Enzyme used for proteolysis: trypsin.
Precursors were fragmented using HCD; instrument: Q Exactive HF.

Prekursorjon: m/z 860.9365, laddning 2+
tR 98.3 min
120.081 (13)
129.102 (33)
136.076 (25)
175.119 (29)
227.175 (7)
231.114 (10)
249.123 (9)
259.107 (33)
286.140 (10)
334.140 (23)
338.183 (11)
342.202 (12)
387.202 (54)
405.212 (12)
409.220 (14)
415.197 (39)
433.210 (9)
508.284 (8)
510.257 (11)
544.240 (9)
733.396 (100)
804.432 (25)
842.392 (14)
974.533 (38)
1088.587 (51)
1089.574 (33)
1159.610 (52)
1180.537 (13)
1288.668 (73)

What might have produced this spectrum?
EFGVEANIGAPQVAYR 0.99

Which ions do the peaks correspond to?
733.396 (y6) | 1288.668 (y12) | 1159.610 (y11) | 1088.587 (y10) | 415.197 (b4-H2O) | 974.533 (y9) | 259.107 (b2-H2O) | 175.119 (y1) | 136.076 (immonium Y) | 804.432 (y7) | 334.140 (b3) | 842.392 (b8-H2O) | 409.220 (y3) | 120.081 (immonium F) | 405.212 (a4) | 338.183 (y2) | 286.140 (internal GVE) | 433.210 (b4) | 249.123 (a2) | 544.240 (b5-H2O) | 508.284 (y4)

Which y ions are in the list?
y1, y2, y3, y4, y6, y7, y9, y10, y11 and y12.

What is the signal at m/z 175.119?
Ion: y1. m/z: 175.119. Corresponds to the last residue (R), charge 1+.

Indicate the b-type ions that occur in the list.
b3 and b4.